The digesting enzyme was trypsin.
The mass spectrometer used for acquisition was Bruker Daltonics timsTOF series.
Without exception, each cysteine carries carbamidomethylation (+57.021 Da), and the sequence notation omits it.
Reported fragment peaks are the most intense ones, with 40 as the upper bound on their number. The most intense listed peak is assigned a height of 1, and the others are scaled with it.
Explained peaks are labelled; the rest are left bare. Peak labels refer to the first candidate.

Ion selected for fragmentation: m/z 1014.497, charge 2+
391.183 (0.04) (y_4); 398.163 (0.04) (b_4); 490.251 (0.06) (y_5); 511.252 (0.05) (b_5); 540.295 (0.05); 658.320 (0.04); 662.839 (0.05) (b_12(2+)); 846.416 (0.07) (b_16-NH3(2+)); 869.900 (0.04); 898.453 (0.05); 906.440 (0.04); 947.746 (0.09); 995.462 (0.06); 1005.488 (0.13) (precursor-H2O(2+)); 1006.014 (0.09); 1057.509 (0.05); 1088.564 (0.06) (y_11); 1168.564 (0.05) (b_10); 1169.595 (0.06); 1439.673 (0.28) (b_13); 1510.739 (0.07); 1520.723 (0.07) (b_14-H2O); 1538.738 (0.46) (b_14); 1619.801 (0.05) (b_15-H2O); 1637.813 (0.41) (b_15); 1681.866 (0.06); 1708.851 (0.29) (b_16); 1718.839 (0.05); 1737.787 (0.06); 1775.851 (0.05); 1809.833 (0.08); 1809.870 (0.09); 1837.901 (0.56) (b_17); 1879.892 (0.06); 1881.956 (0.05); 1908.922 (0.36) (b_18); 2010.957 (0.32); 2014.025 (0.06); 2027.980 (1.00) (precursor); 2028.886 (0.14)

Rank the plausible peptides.
- DPANLKWDEVGVDVVAEAT [0.99]

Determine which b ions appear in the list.
b4, b5, b10, b12, b13, b14, b15, b16, b17 and b18.

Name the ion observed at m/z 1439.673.
The signal at m/z 1439.673 corresponds to b_13, namely the first 13 residues (DPANLKWDEVGVD), charge 1+.

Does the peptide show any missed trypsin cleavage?
n = 1; after K6.

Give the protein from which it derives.
Glyceraldehyde-3-phosphate dehydrogenase A (gapA, P0A9B4, Escherichia coli), residues 79 to 97.